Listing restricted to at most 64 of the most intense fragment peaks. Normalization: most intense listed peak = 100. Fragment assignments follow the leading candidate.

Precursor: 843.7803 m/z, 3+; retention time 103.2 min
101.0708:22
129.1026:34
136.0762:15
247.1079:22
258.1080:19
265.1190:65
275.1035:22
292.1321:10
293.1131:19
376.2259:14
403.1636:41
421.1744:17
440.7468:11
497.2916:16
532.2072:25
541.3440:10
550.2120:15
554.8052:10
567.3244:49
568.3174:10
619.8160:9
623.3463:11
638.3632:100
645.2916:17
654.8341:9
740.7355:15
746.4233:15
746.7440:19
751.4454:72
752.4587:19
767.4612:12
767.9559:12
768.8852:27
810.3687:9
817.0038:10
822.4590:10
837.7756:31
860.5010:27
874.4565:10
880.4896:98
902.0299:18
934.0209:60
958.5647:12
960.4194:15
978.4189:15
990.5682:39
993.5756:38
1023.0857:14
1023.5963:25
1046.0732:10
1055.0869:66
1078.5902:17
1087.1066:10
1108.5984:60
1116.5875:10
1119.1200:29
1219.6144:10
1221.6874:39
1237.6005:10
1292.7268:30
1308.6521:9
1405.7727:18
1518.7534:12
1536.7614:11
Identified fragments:
y4 567.3244
y5 +A 638.3632
y6 +I 751.4454
y6^2+ 376.2259
y7 +E 880.4896
y7^2+ 440.7468
y8 +I 993.5756
y8^2+ 497.2916
y9 +D 1108.5984
y9^2+ 554.8052
y10 +L 1221.6874
y11 +A 1292.7268
y13^2+ +KL 767.4612
y15^2+ +SV 860.5010
y16^2+ +M[Oxidation] 934.0209
y17^2+ +L 990.5682
y18^2+ +E 1055.0869
y19^2+ +Q 1119.1200
b2 +EY 293.1131
b3 +Q 421.1744
b4 +E 550.2120
b10 1237.6005
b11 +A 1308.6521
b11^2+ 654.8341
b13 +LD 1536.7614
b13^2+ 768.8852
y1-H2O 129.1026
y16-CH4SO^2+ 902.0299
y17-CH4SO^2+ 958.5647
y18-CH4SO^2+ 1023.0857
y18-H2O^2+ 1046.0732
b2-H2O 275.1035
b3-H2O 403.1636
b4-H2O 532.2072
b5-H2O 645.2916
b8-H2O 978.4189
b10-H2O 1219.6144
b13-H2O 1518.7534
a2 265.1190
precursor-H2O^3+ 837.7756
int(QE) 258.1080
int(YQ) 292.1321
immonium Q 101.0708
immonium Y 136.0762
y13^2+ isotope 767.9559
y18-CH4SO^2+ isotope 1023.5963
Peptide: EYQELM[Oxidation]SVKLALDIEIATYRK - 99%
PTMs: oxidation on M6 | Chemical formula: C113H185N27O36S | Mass error: -0.2 ppm | Explained intensity: 85% | Measured neutral mass: 2528.319 Da | Residues the ladder does not order: E1-Y2, S7-V8, K9-L10, T18-K21

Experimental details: The biological material was derived from Homo sapiens. Enzyme used for proteolysis: trypsin. The spectra were recorded with HCD fragmentation.